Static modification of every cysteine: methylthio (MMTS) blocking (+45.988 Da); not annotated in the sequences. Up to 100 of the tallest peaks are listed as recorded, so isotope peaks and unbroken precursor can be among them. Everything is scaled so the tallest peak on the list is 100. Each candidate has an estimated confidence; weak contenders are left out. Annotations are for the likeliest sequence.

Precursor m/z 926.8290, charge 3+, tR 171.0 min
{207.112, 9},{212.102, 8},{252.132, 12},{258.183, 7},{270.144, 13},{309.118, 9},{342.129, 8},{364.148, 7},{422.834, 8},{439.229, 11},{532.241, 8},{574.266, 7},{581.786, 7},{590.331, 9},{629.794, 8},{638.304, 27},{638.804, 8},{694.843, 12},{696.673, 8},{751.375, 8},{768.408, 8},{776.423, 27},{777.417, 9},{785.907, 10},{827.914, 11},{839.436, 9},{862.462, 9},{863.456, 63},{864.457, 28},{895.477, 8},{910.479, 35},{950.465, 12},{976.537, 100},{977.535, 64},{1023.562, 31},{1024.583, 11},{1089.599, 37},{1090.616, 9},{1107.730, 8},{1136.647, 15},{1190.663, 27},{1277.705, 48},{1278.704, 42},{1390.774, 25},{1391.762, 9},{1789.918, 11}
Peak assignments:
590.33 y5+
776.42 y7+ +SV
863.46 y8+ +S
976.54 y9+ +I
1190.66 y11+ +TI
1277.71 y12+ +S
1390.77 y13+ +I
212.10 b2+ +NP
439.23 b4+ +NI
574.27 b10++
638.30 b11++ +Q
694.84 b12++ +L
751.38 b13++ +I
309.12 b3-NH3+
629.79 b11-NH3++
785.91 b14-H2O++
638.80 b11++ iso1
864.46 y8+ iso1
977.54 y9+ iso1
1278.70 y12+ iso1
Top candidate: NPNIDLQHTNQLISTIISSVTNSIR
Match confidence: 90%
Not ruled out: nothing close
Formula: C118H200N36O41 | Calculated mass: 2777.4672 Da | Mass error: -0.7 ppm | Share of listed intensity explained: 63% | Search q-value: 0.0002 | Protein: Tubulin gamma chain (TUB4, P53378)

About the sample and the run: The sample was sourced from Saccharomyces cerevisiae. Sample details: material: whole cell lysate, affinity pulldown eluate; medium: YPD; time: mid-exponential phase. Peptides were produced with trypsin as the protease. Acquired on Q Exactive.